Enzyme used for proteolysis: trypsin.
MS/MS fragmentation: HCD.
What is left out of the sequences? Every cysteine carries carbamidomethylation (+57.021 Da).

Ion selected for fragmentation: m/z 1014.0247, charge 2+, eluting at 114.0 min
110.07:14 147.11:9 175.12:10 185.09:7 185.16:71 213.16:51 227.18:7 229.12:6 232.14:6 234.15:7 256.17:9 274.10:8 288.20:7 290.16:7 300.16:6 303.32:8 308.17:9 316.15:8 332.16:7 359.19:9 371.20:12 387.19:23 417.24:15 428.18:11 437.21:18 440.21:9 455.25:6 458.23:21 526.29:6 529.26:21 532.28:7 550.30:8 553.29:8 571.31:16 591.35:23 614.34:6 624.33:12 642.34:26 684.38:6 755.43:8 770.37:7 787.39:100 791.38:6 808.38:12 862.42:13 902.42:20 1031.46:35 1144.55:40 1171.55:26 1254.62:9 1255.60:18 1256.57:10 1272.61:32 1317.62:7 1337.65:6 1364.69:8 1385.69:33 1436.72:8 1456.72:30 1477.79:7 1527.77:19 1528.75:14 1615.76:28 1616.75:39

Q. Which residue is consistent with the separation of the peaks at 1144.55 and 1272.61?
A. A difference of 128.06 is observed; it matches glutamine (Q), residue mass 128.06.

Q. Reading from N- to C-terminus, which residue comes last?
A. It is arginine (R).

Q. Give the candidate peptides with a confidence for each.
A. LSDALAALQIEDPSADELR, probability 99%

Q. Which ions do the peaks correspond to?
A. 175.12 -> y1 | 185.09 -> internal-PS | 256.17 -> internal-ALA | 274.10 -> internal-SDA | 288.20 -> y2 | 300.16 -> internal-DAL | 316.15 -> b3 | 359.19 -> a4 | 387.19 -> b4 | 417.24 -> y3 | 532.28 -> y4 | 553.29 -> b6-H2O | 571.31 -> b6 | 624.33 -> b7-H2O | 642.34 -> b7 | 755.43 -> b8 | 770.37 -> y7-NH3 | 787.39 -> y7 | 902.42 -> y8 | 1031.46 -> y9 | 1144.55 -> y10 | 1272.61 -> y11 | 1385.69 -> y12 | 1456.72 -> y13 | 1527.77 -> y14

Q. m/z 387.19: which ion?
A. The peak at m/z 387.19 comes from b4, that is, the first 4 residues (LSDA), charge 1+.

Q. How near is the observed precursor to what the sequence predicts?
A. Compared with the calculated m/z (1014.0182), the error amounts to +6.4 ppm.